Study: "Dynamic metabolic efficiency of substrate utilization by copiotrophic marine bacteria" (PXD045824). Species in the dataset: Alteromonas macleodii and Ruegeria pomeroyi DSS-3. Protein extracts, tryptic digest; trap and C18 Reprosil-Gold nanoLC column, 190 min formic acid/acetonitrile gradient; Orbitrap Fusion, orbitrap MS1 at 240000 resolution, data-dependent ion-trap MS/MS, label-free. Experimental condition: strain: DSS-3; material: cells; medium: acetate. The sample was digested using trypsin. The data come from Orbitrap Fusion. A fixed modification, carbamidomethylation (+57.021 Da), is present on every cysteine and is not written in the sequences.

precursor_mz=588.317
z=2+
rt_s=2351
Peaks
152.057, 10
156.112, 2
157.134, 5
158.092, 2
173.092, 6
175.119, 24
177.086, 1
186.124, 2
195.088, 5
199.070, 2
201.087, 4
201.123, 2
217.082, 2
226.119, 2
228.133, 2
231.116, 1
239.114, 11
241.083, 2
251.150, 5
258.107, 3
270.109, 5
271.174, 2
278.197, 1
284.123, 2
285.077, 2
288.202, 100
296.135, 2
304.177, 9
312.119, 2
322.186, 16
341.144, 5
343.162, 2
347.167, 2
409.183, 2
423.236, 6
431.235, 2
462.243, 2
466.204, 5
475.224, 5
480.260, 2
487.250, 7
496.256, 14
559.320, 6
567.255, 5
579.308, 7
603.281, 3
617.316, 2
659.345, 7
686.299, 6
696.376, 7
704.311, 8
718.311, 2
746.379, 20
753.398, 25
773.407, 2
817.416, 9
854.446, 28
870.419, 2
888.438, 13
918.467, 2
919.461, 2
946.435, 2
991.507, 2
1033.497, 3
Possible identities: {"ALHTGHGVDIR": "99%"}
Chemical formula: C50H82N18O15
Matched intensity: 69%
Bonds covered: 8 of 10
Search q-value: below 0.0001
Source protein: Pyridine nucleotide-disulfide oxidoreductase family protein (SPO3737, Q5LM27)
Species: Ruegeria pomeroyi
Neutral mass: 1174.619 Da
Annotation: 157.134 is a2+, 158.092 is y1-NH3+, 175.119 is y1+, 195.088 is int. GH, 239.114 is int. HT, 251.150 is int. LH, 271.174 is y2-NH3+, 288.202 is y2+, 296.135 is int. HTG, 304.177 is b3-H2O+, 322.186 is b3+, 409.183 is int. HGVD, 423.236 is b4+, 462.243 is b5-H2O+, 480.260 is b5+, 487.250 is y9-H2O++, 496.256 is y9++, 559.320 is y5+, 579.308 is precursor-H2O++, 617.316 is b6+, 696.376 is y6+, 753.398 is y7+, 773.407 is b8+, 854.446 is y8+, 870.419 is b9-H2O+, 888.438 is b9+, 991.507 is y9+
Likely co-fragmented peptide: AADTASAIQGDR (2+, m/z 588.29): 258.107 is b3+, 347.167 is y3+, 475.224 is y4+, 659.345 is y6+, 746.379 is y7+, 817.416 is y8+, 918.467 is y9+, 1033.497 is y10+